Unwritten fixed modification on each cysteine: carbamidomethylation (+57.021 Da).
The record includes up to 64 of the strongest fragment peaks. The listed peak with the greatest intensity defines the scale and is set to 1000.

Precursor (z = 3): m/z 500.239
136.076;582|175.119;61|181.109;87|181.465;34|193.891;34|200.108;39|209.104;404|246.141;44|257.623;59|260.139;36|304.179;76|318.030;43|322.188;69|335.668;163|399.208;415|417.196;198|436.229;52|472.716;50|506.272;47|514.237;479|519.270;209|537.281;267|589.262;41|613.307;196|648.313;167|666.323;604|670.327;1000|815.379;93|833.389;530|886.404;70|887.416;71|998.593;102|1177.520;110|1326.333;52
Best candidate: HAIGGTEYGVDHSR
Posterior probability: 99%
Runners-up: none in contention
Molecular formula: C63H95N21O22 | Calculated mass: 1497.6961 Da | Share of listed intensity explained: 93% | Cleavages seen: 10 of 13 | Measured neutral mass: 1497.695 Da | Order taken from the database: H1-A2, H12-S13
Peak assignments: {"imm. Y": 136.076, "y1": 175.119, "a2": 181.109, "y3^2": 200.108, "b2": 209.104, "y4^2": 257.623, "b6-H2O^2": 260.139, "b3-H2O": 304.179, "b3": 322.188, "y6^2": 335.668, "y3": 399.208, "y7^2": 417.196, "b5": 436.229, "y8-H2O^2": 472.716, "y4": 514.237, "b6-H2O": 519.270, "b6": 537.281, "y11^2": 589.262, "y5": 613.307, "b7-H2O": 648.313, "b7": 666.323, "y6": 670.327, "y7-H2O": 815.379, "y7": 833.389, "b9": 886.404, "y11": 1177.520}

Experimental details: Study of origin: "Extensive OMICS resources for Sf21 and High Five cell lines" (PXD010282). Species listed for the study: Spodoptera frugiperda and Trichoplusia ni. Sample details: strain: High Five; material: cells; extract: tryptic peptides, high pH reversed-phase prefractionated; method: MaxQuant Andromeda peak list, HCD FTMS. Digested with trypsin. The peak lists were processed by MaxQuant, which moves fragments of known charge to their 1+ m/z.